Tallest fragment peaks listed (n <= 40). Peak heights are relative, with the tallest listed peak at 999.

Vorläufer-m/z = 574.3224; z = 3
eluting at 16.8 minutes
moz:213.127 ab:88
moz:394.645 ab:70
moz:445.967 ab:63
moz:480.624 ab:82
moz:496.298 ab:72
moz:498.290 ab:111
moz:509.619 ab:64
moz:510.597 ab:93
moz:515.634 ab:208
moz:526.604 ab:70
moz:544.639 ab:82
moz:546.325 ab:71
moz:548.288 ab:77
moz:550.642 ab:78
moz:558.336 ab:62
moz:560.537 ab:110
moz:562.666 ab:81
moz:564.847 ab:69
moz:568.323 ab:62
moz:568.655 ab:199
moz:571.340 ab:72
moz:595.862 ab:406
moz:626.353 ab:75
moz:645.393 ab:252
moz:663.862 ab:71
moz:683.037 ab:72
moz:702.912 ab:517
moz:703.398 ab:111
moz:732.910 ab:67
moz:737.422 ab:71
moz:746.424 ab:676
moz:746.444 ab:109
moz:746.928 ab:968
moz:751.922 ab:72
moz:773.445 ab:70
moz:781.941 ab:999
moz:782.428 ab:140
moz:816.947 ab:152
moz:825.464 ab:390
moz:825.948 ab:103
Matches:
* ASASDVVVVHGRRTPIG (0.90)
Chemical formula: C73H125N25O23 | Error: +4.3 ppm | Matched intensity: 64% | Bond coverage: 7 of 16 | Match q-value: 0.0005 | Precursor neutral mass: 1719.945 Da | Residues whose order the peaks leave open: V8-G17
What each peak is:
moz:213.127 ab:88 label:unknown
moz:394.645 ab:70 label:unknown
moz:445.967 ab:63 label:unknown
moz:480.624 ab:82 label:unknown
moz:496.298 ab:72 label:unknown
moz:498.290 ab:111 label:unknown
moz:509.619 ab:64 label:unknown
moz:510.597 ab:93 label:unknown
moz:515.634 ab:208 label:unknown
moz:526.604 ab:70 label:unknown
moz:544.639 ab:82 label:unknown
moz:546.325 ab:71 label:y_10++
moz:548.288 ab:77 label:unknown
moz:550.642 ab:78 label:y_16+++
moz:558.336 ab:62 label:unknown
moz:560.537 ab:110 label:unknown
moz:562.666 ab:81 label:unknown
moz:564.847 ab:69 label:unknown
moz:568.323 ab:62 label:prec-H2O+++
moz:568.655 ab:199 label:unknown
moz:571.340 ab:72 label:unknown
moz:595.862 ab:406 label:y_11++
moz:626.353 ab:75 label:unknown
moz:645.393 ab:252 label:y_12++
moz:663.862 ab:71 label:unknown
moz:683.037 ab:72 label:unknown
moz:702.912 ab:517 label:y_13++
moz:703.398 ab:111 label:unknown
moz:732.910 ab:67 label:unknown
moz:737.422 ab:71 label:y_14-H2O++
moz:746.424 ab:676 label:y_14++
moz:746.444 ab:109 label:unknown
moz:746.928 ab:968 label:y_14++ 13C
moz:751.922 ab:72 label:unknown
moz:773.445 ab:70 label:unknown
moz:781.941 ab:999 label:y_15++
moz:782.428 ab:140 label:unknown
moz:816.947 ab:152 label:y_16-NH3++
moz:825.464 ab:390 label:y_16++
moz:825.948 ab:103 label:unknown

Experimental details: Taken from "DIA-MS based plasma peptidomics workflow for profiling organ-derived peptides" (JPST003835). The sample was sourced from Mus musculus. Sample details: material: liver; extract: endogenous peptide extract. Protease: none. Analysis was carried out on timsTOF HT.